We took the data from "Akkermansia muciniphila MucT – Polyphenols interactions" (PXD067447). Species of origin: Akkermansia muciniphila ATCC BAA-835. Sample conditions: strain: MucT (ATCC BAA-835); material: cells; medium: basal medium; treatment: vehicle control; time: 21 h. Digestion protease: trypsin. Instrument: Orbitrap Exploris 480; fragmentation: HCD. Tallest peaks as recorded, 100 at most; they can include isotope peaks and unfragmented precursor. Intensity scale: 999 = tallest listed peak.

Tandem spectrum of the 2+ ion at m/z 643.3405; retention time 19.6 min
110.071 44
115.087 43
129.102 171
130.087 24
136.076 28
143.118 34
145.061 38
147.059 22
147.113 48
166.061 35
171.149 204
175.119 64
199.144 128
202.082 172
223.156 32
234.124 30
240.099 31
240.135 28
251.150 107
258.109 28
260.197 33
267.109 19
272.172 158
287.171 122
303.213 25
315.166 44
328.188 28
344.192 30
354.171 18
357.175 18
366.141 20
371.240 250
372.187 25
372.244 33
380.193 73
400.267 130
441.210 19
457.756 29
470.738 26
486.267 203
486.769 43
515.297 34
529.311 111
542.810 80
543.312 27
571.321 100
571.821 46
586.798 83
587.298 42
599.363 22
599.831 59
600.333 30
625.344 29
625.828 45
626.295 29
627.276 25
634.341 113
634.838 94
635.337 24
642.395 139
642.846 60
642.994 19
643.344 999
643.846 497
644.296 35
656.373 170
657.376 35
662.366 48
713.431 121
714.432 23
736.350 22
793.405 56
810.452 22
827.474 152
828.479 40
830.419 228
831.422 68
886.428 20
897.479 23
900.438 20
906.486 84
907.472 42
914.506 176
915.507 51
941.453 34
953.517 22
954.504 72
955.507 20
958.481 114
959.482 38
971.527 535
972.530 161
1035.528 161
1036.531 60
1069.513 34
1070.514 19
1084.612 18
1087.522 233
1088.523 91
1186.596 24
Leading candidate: LHELMFPDRK
Certainty: confident, 99%
Elemental formula: C58H92N16O15S
Monoisotopic mass: 1284.6649 Da
Precursor mass error: +1.2 ppm
Intensity explained: 33%
Protein match: Tetratricopeptide repeat protein (Amuc_0543, B2UP11)
Residues: 296-305
Protein's organism: Akkermansia muciniphila
Order not shown by the fragments: P7-D8
Annotation:
| m/z | ion |
|---|---|
| 110.071 | immonium H |
| 129.102 | y1-18 |
| 130.087 | y1-17 |
| 147.113 | y1 |
| 223.156 | a2 |
| 251.150 | b2 |
| 303.213 | y2 |
| 380.193 | b3 |
| 515.297 | y4 |
| 586.798 | y9^2+ |
| 587.298 | y9^2+ iso1 |
| 634.341 | parent-18^2+ |
| 634.838 | parent-18^2+ iso1 |
| 635.337 | parent-18^2+ iso2 |
| 643.344 | parent^2+ |
| 643.846 | parent^2+ iso1 |
| 662.366 | y5 |
| 793.405 | y6 |
| 906.486 | y7 |
| 1035.528 | y8 |
| 1036.531 | y8 iso1 |